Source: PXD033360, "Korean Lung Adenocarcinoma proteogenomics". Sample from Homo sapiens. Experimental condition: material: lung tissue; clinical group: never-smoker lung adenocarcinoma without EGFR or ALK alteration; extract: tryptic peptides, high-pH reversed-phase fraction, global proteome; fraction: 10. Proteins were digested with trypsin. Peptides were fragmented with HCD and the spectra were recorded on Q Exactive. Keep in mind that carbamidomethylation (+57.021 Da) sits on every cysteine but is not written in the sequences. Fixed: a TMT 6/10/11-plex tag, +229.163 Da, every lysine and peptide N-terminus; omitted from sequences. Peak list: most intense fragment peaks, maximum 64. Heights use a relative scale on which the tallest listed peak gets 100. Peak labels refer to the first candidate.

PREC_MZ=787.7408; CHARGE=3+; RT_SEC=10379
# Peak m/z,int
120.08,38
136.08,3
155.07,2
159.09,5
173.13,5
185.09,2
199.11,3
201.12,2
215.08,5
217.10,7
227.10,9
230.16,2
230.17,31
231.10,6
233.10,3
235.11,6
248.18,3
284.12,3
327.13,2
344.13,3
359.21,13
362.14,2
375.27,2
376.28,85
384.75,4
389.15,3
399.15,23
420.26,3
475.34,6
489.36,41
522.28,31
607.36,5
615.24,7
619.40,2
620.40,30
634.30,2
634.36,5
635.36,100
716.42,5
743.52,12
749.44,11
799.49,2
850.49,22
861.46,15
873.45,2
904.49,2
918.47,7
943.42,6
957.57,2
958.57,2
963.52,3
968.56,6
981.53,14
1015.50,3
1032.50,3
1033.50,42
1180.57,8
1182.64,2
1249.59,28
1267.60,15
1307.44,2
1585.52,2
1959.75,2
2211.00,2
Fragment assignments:
376.28  y1 +K
489.36  y2 +L
620.40  y3 +M
749.44  y4 +E
850.49  y5 +T
981.53  y6 +M
359.21  b1 +E
522.28  b2 +Y
635.36  b3 +L
861.46  b5 +PE
918.47  b6 +G
1033.50  b7 +D
1180.57  b8 +F
1267.60  b9 +S
963.52  y6-H2O
1015.50  b7-H2O
1249.59  b9-H2O
607.36  a3
173.13  int(SI-CO)
199.11  int(PE-CO)
201.12  int(SI)
215.08  int(MT-H2O)
217.10  int(FS-H2O)
227.10  int(PE)
231.10  int(TE)
233.10  int(MT)
235.11  int(FS)
284.12  int(PEG)
344.13  int(MTE-H2O)
362.14  int(MTE)
399.15  int(PEGD)
120.08  Imm-F
136.08  Imm-Y
230.17  tag ion
ID: EYLPEGDFSIMTEMLK
Probability correct: 0.99
Mods: only the fixed ones | Formula: C101[13C]8H171N19[15N]2O32S2 | Monoisotopic mass: 2360.2050 Da | Cleavages seen: 14 of 15 | Organism: Homo sapiens | Measured neutral mass: 2360.201 Da